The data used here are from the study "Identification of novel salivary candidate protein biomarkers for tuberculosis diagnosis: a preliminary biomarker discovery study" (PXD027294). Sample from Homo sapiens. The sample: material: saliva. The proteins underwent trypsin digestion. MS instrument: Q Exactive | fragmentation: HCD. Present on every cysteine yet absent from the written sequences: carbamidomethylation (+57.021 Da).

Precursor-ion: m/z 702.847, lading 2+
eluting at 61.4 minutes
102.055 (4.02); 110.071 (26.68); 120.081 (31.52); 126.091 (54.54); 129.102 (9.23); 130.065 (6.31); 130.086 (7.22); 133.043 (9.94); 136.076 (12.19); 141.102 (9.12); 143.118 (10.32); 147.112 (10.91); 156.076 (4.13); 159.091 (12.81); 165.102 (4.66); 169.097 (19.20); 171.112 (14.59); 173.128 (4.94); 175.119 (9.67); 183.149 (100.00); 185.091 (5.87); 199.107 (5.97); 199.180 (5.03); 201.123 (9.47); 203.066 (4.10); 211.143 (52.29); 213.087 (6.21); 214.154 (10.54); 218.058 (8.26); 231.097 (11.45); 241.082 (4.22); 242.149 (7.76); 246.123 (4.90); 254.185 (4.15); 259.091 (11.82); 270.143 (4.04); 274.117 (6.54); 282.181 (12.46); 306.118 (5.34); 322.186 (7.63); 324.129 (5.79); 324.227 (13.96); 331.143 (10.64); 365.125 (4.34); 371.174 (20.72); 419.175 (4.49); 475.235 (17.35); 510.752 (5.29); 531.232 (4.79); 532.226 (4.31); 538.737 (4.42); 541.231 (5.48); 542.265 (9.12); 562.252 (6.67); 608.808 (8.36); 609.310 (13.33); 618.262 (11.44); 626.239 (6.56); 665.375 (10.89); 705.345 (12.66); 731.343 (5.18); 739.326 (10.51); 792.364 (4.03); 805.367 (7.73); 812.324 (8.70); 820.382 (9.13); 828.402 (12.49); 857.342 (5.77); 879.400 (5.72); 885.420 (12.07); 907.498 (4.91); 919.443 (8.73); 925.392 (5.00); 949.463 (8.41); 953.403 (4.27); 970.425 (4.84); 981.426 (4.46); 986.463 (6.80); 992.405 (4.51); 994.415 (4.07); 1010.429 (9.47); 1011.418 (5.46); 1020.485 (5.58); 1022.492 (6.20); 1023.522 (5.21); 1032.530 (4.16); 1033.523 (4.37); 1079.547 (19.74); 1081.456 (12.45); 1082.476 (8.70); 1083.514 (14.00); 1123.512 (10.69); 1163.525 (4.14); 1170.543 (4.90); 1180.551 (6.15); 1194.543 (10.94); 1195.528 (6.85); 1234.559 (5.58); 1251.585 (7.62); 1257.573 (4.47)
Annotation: nothing assigned
Possible sequences: no confident match